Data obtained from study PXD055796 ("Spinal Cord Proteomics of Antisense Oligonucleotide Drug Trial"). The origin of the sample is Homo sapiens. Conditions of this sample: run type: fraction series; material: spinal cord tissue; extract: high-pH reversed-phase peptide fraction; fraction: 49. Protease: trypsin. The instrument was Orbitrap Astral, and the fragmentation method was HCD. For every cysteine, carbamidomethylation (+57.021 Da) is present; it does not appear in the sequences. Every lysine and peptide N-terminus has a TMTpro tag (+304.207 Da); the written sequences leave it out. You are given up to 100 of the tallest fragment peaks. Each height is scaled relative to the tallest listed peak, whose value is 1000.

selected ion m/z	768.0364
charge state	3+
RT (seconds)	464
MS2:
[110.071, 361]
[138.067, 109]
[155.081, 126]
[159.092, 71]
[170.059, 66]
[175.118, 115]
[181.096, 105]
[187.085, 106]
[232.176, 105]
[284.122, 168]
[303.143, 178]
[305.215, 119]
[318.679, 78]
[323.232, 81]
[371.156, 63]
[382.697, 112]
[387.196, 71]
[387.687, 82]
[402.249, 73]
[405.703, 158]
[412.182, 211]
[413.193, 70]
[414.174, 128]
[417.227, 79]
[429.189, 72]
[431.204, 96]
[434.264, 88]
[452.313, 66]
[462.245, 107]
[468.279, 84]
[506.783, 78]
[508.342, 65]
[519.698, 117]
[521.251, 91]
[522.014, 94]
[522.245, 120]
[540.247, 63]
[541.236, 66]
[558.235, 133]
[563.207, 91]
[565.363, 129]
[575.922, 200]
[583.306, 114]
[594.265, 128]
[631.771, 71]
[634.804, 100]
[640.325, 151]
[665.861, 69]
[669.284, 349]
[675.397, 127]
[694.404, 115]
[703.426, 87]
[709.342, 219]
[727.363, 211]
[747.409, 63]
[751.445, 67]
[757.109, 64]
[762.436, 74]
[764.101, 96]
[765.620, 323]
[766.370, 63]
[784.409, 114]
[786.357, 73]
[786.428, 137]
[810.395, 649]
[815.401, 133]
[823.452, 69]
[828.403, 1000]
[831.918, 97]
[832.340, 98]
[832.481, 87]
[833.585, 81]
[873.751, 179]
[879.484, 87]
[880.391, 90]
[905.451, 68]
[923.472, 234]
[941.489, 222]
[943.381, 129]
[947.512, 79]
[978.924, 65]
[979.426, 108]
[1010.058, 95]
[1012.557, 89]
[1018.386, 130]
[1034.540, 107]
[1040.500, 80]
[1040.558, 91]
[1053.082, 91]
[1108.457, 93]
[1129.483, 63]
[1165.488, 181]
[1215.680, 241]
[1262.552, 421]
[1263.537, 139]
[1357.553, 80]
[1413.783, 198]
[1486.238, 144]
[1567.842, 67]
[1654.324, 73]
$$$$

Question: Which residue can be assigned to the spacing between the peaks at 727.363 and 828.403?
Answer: The distance between the peaks is 101.040, which fits the residue mass of threonine (T), 101.048.

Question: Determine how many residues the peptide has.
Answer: 18 residues.

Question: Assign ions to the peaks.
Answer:
- 303.143: y2 +HF
- 431.204: y3 +Q
- 594.265: y4 +Y
- 979.426: y8
- 1108.457: y9 +E
- 1165.488: y10 +G
- 1262.552: y11 +P
- 631.771: y11 2+
- 468.279: b1 +Y
- 583.306: b2 +D
- 640.325: b3 +G
- 727.363: b4 +S
- 828.403: b5 +T
- 941.489: b6 +I
- 1040.558: b7 +V
- 413.193: y3-H2O
- 414.174: y3-NH3
- 709.342: b4-H2O
- 810.395: b5-H2O
- 923.472: b6-H2O
- 1012.557: a7
- 284.122: int PGE
- 412.182: int PGEQ
- 429.189: int YQH
- 110.071: imm. H
- 305.215: cleaved tag

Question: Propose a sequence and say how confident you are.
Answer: YDGSTIVPGEQGAEYQHF, probability 99%

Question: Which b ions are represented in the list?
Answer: b1, b2, b3, b4, b5, b6 and b7.